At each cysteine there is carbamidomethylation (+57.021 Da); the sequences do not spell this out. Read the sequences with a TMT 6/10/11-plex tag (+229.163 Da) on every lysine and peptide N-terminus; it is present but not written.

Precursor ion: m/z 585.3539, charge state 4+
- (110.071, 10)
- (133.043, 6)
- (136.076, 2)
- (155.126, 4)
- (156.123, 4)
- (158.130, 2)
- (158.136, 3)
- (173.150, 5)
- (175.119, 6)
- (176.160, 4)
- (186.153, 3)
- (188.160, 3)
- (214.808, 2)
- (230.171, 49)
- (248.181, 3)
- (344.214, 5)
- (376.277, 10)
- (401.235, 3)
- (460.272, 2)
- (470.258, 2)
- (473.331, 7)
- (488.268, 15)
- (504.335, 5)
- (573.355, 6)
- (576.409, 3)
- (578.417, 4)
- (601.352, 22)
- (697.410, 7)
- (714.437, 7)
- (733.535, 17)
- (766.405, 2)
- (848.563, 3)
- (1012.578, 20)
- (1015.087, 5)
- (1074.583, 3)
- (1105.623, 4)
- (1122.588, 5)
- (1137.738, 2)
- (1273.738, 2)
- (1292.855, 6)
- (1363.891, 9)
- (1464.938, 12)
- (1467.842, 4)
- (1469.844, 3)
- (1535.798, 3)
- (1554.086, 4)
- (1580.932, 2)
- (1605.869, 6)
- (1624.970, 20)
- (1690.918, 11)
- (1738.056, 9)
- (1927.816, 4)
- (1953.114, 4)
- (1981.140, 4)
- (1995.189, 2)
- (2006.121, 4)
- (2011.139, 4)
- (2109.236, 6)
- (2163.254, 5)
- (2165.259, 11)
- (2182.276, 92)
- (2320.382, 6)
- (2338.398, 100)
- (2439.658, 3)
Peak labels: 376.277 -> y1 +K, 733.535 -> y2 +K, 848.563 -> y3 +D, 1292.855 -> y5 +SK, 1363.891 -> y6 +A, 1464.938 -> y7 +T, 1624.970 -> y8 +C, 1738.056 -> y9 +I, 1995.189 -> y12 +GSL, 344.214 -> b1 +N, 401.235 -> b2 +G, 488.268 -> b3 +S, 601.352 -> b4 +L, 714.437 -> b5 +I, 1605.869 -> b11, 470.258 -> b3-18, 697.410 -> b5-17, 460.272 -> a3, 573.355 -> a4, 2338.398 -> prec, 133.043 -> imm C(cam), 230.171 -> intact tag
Likeliest peptide: NGSLICTASKDKK 99%
Mods: only the fixed ones | Formula: C90[13C]16H184N22[15N]4O29S | Theoretical neutral mass: 2337.3861 Da | Protein: Coronin-1C (CORO1C, Q9ULV4) | Position in protein: 185-197 | Taxon: Homo sapiens | Residues the ladder does not order: S9-K10

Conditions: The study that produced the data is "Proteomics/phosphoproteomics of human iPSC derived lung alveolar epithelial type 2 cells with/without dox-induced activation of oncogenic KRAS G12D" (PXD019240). This one is from Homo sapiens. Sample conditions: strain: iPSC line with NKX2-1 GFP and SFTPC tdTomato reporters; material: iPSC-derived alveolar epithelial type 2 cells; genotype: doxycycline-inducible KRAS G12D in AAVS1; extract: whole proteome; tmt mix: doxycycline vs vehicle. Digestion enzyme: trypsin. The measurements were made on Q Exactive HF-X. Fragment peaks have been charge-reduced to 1+ wherever their charge could be determined.